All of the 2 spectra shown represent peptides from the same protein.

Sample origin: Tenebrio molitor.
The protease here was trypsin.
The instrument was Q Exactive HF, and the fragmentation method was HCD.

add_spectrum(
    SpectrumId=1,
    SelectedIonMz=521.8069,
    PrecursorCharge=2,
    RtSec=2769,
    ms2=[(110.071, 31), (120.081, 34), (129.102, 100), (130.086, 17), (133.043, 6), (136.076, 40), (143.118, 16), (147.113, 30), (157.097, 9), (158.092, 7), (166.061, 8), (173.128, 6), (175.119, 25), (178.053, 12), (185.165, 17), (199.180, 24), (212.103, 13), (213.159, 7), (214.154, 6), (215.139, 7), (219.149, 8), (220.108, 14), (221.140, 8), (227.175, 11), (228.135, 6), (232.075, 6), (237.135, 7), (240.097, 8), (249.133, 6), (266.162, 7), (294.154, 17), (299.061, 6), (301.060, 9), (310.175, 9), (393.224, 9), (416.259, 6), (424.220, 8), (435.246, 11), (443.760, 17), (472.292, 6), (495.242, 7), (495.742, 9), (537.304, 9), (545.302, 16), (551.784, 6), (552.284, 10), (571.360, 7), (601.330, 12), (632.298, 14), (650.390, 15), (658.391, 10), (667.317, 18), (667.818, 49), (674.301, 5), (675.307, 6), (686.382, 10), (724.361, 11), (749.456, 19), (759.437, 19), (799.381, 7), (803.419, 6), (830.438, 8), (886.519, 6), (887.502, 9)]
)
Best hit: [Carbamidomethyl]-VHVILNYK, probability 90%
Explained peaks:
mz,ion
110.071,Imm-H
129.102,a1
130.086,y1-NH3
136.076,Imm-Y
147.113,y1
157.097,b1
185.165,VI-CO internal
199.180,IL-CO internal
213.159,VI internal
227.175,IL internal
228.135,LN internal
237.135,HV internal
266.162,a2
294.154,b2
310.175,y2
393.224,b3
424.220,y3
435.246,y7-NH3^2
443.760,y7^2
537.304,y4
650.390,y5
749.456,y6
886.519,y7

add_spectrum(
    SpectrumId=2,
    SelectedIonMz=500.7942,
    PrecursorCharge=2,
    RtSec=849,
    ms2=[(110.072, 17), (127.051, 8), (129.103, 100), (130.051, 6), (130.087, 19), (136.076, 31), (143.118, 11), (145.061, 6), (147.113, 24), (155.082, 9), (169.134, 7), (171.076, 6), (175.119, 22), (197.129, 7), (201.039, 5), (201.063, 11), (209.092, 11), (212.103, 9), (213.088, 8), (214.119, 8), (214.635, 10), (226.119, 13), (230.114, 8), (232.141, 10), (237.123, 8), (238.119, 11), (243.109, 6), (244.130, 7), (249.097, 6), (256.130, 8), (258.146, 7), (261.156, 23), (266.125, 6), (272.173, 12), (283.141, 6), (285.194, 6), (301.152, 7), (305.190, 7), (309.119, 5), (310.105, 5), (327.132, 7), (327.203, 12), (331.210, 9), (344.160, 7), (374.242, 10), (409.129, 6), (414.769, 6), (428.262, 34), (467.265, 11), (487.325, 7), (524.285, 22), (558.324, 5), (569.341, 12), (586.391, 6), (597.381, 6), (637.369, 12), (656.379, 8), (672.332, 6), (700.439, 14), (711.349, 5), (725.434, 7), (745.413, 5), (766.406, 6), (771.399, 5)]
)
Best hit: [Carbamidomethyl]-DKNVLINK, probability 85%; alternatively D[Carbamidomethyl]KNVLINK, probability 5%
The fragments leave the site open.
Explained peaks (best match):
mz,ion
129.103,y1-H2O
130.087,y1-NH3
145.061,a1
147.113,y1
244.130,y2-NH3
261.156,y2
283.141,b2-H2O
301.152,b2
374.242,y3
414.769,y7^2
487.325,y4
586.391,y5
700.439,y6

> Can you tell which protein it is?
Vesicle-fusing ATPase (GEV33_010984, A0A8J6HBT9).

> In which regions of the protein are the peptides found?
VHVILNYK (144-151), DKNVLINK (152-159).

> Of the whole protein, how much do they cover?
16 of 942 amino acid residues (2%).